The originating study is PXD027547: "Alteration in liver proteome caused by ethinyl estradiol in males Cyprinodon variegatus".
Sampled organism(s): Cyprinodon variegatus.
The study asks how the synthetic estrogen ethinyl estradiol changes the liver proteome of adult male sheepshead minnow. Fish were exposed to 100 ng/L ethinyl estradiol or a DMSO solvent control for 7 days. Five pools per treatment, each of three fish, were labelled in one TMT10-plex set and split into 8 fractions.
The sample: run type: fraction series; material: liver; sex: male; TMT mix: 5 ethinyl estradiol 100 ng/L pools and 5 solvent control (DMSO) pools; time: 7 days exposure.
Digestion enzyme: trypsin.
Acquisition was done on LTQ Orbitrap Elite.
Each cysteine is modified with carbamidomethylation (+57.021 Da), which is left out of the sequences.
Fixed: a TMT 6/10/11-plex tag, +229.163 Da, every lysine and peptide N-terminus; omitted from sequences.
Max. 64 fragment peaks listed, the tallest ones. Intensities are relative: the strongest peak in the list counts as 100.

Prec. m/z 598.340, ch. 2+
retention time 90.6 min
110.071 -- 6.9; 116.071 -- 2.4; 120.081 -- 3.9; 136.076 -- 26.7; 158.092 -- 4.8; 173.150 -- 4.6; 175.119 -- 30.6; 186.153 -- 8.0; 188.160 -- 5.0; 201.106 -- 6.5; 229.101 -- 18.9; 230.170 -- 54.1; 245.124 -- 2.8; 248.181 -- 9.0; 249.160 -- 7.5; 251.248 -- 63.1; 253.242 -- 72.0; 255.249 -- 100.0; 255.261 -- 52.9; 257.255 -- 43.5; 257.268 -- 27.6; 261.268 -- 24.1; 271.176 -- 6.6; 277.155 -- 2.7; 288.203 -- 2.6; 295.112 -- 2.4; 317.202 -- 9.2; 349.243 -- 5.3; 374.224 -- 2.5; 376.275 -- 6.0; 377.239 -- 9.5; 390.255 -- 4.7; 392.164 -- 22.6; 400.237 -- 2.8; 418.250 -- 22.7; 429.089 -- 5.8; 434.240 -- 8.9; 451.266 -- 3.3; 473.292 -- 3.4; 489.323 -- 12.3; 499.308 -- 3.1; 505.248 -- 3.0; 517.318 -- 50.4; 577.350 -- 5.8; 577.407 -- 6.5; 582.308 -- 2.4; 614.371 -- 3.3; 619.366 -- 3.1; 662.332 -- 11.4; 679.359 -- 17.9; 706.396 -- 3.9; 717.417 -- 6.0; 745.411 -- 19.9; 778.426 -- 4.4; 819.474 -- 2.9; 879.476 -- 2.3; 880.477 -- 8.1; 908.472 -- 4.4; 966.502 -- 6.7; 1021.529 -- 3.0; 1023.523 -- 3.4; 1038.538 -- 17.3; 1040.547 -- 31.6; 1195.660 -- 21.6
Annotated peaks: 175.12 (y1), 288.20 (y2), 451.27 (y3), 582.31 (y4), 679.36 (y5), 778.43 (y6), 879.48 (y7), 317.20 (b1), 418.25 (b2), 517.32 (b3), 614.37 (b4), 745.41 (b5), 908.47 (b6), 158.09 (y1-17), 271.18 (y2-17), 434.24 (y3-17), 662.33 (y5-17), 400.24 (b2-18), 499.31 (b3-18), 390.26 (a2), 489.32 (a3), 717.42 (a5), 880.48 (a6), 392.16 (int(PMY)), 505.25 (int(PMYI)), 136.08 (immonium Y), 230.17 (tag ion)
Putative peptide: STVPMYIR
Match confidence: very high
Close rivals: none found
Molecular formula: C51[13C]4H91N12[15N]O14S
Matched intensity: 37%
Bonds covered: 7 of 7
Precursor neutral mass: 1194.665 Da
Stretches of unproven order: none